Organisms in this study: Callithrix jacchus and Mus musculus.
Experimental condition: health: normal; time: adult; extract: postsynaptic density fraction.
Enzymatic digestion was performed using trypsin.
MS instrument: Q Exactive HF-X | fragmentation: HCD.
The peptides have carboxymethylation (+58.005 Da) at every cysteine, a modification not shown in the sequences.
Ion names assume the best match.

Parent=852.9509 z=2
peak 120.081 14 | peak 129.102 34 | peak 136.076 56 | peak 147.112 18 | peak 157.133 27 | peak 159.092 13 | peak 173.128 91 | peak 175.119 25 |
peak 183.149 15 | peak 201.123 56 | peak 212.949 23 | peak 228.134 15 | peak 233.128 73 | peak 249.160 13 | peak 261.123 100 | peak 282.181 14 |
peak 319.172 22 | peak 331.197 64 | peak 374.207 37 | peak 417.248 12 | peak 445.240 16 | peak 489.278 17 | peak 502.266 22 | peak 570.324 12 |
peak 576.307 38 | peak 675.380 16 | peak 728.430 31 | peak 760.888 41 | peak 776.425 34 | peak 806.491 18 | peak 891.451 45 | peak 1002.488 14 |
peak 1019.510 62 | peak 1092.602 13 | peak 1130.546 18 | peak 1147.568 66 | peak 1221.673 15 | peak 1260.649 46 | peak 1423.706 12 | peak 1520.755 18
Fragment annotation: 175.119 (y1), 319.172 (y3), 489.278 (y5), 576.307 (y6), 675.380 (y7), 776.425 (y8), 891.451 (y9), 1019.510 (y10), 1147.568 (y11), 1260.649 (y12), 1423.706 (y13), 1520.755 (y14), 760.888 (y14^2), 282.181 (b3), 445.240 (b4), 1002.488 (y10-NH3), 1130.546 (y11-NH3), 157.133 (a2), 417.248 (a4), 173.128 (internal-TV-CO), 201.123 (internal-TV), 233.128 (internal-PY-CO), 261.123 (internal-PY), 374.207 (internal-LPY), 502.266 (internal-PYLQ), 136.076 (Imm-Y)
Sequence: ALPYLQQDTVSGLSGR, probability 0.99
Formula: C74H121N21O25
Error: +1.8 ppm
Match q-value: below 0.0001
From protein: Voltage-dependent R-type calcium channel subunit alpha (CACNA1E, F7IHT7)
Residues: 1917-1932
Species: Callithrix jacchus
Observed mass: 1703.887 Da